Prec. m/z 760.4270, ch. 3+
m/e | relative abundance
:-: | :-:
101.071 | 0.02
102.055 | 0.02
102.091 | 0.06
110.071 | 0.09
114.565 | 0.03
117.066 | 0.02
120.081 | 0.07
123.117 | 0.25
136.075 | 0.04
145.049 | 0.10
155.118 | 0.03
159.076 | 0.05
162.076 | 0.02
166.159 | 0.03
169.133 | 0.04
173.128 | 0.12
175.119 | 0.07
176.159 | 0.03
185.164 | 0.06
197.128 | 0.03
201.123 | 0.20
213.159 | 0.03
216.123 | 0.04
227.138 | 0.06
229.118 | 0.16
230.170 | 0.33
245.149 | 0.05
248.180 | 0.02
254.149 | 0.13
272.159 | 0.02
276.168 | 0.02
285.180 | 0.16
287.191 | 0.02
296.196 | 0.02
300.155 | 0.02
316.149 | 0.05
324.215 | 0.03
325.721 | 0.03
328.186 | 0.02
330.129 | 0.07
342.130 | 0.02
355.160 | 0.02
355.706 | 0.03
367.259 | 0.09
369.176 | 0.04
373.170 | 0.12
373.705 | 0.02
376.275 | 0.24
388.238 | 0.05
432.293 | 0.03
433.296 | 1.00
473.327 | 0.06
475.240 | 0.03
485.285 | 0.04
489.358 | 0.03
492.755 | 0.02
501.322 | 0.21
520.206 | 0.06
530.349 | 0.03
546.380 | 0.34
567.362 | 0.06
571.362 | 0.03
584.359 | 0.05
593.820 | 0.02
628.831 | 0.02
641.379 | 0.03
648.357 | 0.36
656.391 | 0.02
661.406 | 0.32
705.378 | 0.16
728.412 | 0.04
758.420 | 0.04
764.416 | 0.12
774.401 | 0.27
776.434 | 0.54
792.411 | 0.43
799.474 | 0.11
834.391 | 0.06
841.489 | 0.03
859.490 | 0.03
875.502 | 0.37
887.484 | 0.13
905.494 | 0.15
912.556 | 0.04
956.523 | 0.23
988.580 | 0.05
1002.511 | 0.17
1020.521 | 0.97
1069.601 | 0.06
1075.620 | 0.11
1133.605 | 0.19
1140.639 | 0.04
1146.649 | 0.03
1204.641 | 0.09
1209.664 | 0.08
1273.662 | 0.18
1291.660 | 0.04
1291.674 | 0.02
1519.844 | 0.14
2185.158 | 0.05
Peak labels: [(376.275, "y1 +K[TMT6plex]"), (433.296, "y2 +G"), (546.380, "y3 +L"), (661.406, "y4 +D"), (776.434, "y5 +D"), (875.502, "y6 +V"), (988.580, "y7 +L"), (1075.620, "y8 +S"), (1146.649, "y9 +A"), (287.191, "b1 +[TMT6plex]-G"), (388.238, "b2 +T"), (501.322, "b3 +L"), (648.357, "b4 +M[Oxidation]"), (705.378, "b5 +G"), (792.411, "b6 +S"), (905.494, "b7 +L"), (1020.521, "b8 +D"), (1133.605, "b9 +L"), (1204.641, "b10 +A"), (1291.674, "b11 +S"), (758.420, "y5-18"), (584.359, "b4-64"), (641.379, "b5-64"), (728.412, "b6-64"), (774.401, "b6-18"), (887.484, "b7-18"), (956.523, "b8-64"), (1002.511, "b8-18"), (1069.601, "b9-64"), (1140.639, "b10-64"), (1273.662, "b11-18"), (473.327, "a3"), (764.416, "a6"), (159.076, "internal AS"), (173.128, "internal SL-28"), (185.164, "internal LV-28"), (201.123, "internal SL"), (213.159, "internal LV"), (229.118, "internal LD"), (254.149, "internal LAS-18"), (272.159, "internal LAS"), (300.155, "internal DLA"), (316.149, "internal SLD"), (328.186, "internal LVD"), (330.129, "internal VDD"), (373.170, "internal GSLD"), (230.170, "tag ion")]
First choice: [TMT6plex]-GTLM[Oxidation]GSLDLASLVDDLGK[TMT6plex], probability 99%
Modifications: a TMT 6/10/11-plex tag on the N-terminus, oxidation on M4 and a TMT 6/10/11-plex tag on K18
Molecular formula: C93[13C]8H173N21[15N]2O33S
Monoisotopic mass: 2278.2496 Da
Explained intensity: 77%
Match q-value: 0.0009
Protein match: Uncharacterized protein (NEMVEDRAFT_v1g243062, A7S5T7)
Location: 34-51

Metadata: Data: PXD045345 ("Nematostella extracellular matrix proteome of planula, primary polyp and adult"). Sample from Nematostella vectensis. Sample conditions: material: decellularized mesoglea (extracellular matrix). Peptides were generated by digestion with trypsin. Instrument = Q Exactive.